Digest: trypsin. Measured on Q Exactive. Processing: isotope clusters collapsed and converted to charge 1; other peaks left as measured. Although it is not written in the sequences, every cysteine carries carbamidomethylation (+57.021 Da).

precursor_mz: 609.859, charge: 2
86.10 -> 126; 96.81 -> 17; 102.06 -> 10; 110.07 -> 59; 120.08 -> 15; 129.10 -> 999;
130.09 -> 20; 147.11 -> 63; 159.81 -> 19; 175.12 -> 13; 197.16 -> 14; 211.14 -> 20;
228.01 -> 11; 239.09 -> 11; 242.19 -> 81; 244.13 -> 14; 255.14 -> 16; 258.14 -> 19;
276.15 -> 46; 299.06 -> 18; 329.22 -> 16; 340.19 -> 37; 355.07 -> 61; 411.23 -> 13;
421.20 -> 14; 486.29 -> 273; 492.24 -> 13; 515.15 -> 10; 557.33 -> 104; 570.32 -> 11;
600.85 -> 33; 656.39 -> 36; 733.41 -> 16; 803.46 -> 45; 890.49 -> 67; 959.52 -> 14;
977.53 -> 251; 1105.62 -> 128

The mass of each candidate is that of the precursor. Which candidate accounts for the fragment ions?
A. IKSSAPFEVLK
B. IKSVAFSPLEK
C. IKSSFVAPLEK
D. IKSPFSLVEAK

C
Totals of matched b and y ions: 8 for A, 9 for B, 11 for C and 6 for D.

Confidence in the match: almost certain, 99%
Interpreted peaks:
ion	m/z
immonium L/I	86.10
immonium E	102.06
immonium F	120.08
y1-H2O	129.10
y1-NH3	130.09
y1	147.11
int PL	211.14
b2	242.19
y2-H2O	258.14
y2	276.15
b3	329.22
int PLE	340.19
int APLE	411.23
y4	486.29
y5	557.33
precursor-H2O++	600.85
y6	656.39
y7	803.46
y8	890.49
y9-H2O	959.52
y9	977.53
y10	1105.62